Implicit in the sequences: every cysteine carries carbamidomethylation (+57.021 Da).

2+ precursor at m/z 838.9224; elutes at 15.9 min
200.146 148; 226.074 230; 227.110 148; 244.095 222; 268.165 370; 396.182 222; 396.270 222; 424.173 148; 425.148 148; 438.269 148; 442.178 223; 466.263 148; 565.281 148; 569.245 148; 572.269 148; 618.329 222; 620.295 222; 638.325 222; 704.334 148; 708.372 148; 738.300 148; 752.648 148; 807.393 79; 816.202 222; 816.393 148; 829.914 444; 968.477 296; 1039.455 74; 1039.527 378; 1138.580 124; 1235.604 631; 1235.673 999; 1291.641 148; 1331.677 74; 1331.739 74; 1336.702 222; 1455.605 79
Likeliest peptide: (+42.01)-SNPTPVAKPGNADNPR
Chance of being right: 0.99
Lower-ranked matches: nothing close
Chemical formula: C70H113N23O25
Calculated mass: 1675.8278 Da
Cleavages seen: 8 of 15
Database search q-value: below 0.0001
Observed mass: 1675.830 Da
Stretches of unproven order: S1-N2, K8-N11, A12-D13, N14-R16
Fragment ions:
200.146 148 "?"; 226.074 230 "?"; 227.110 148 "?"; 244.095 222 "b2"; 268.165 370 "internal PVA"; 396.182 222 "?"; 396.270 222 "?"; 424.173 148 "?"; 425.148 148 "?"; 438.269 148 "?"; 442.178 223 "?"; 466.263 148 "?"; 565.281 148 "?"; 569.245 148 "?"; 572.269 148 "y5"; 618.329 222 "y12++"; 620.295 222 "b6-H2O"; 638.325 222 "b6"; 704.334 148 "?"; 708.372 148 "y14-H2O++"; 738.300 148 "?"; 752.648 148 "?"; 807.393 79 "?"; 816.202 222 "?"; 816.393 148 "?"; 829.914 444 "p-H2O++"; 968.477 296 "y9"; 1039.455 74 "?"; 1039.527 378 "y10"; 1138.580 124 "y11"; 1235.604 631 "?"; 1235.673 999 "y12"; 1291.641 148 "b13"; 1331.677 74 "?"; 1331.739 74 "?"; 1336.702 222 "y13"; 1455.605 79 "?"

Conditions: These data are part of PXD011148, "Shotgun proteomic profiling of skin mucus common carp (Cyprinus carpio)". The biological material was derived from Cyprinus carpio. The study examines how common carp skin mucus proteins change after exposure to the ciliate parasite Ichthyophthirius multifiliis. Fish were exposed by cohabitation with naturally infected gourami, and their skin mucus was sampled at 1 and 9 days post-exposure, alongside non-exposed controls (3 fish per group). Sample details: material: skin mucus; treatment: Ichthyophthirius multifiliis exposure by cohabitation; time: 9 days post-exposure; group: exposed 9 days. Enzyme: trypsin. Mass spectrometer: TripleTOF 5600.